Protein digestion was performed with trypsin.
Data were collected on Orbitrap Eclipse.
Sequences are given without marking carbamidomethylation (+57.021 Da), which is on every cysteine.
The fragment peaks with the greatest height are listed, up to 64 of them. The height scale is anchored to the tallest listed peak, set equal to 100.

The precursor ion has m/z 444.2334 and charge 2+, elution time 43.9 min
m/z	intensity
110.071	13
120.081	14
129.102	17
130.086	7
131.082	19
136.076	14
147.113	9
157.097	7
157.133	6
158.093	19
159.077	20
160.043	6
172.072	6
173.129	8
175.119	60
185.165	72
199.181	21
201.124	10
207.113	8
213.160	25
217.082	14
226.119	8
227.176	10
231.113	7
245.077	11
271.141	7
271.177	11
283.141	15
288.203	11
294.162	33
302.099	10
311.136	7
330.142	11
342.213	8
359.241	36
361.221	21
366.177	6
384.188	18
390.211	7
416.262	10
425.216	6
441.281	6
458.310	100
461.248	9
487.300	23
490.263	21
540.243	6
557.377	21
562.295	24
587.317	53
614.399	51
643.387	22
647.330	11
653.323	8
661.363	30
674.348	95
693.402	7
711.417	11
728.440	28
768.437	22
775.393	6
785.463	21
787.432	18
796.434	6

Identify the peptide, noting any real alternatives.
DEGVAGLAR (prob. 95%)

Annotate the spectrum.
  158.093 y1-NH3
  175.119 y1
  217.082 a2
  245.077 b2
  302.099 b3
  342.213 y3-NH3
  359.241 y3
  416.262 y4
  487.300 y5
  643.387 y7
Another precursor seems to contribute: TGNGVVALR, 2+, precursor 443.76. Ions: b2 159.077, y2 288.203, b4 330.142, y4 458.310, y5 557.377, y6 614.399, y7 728.440, y8 785.463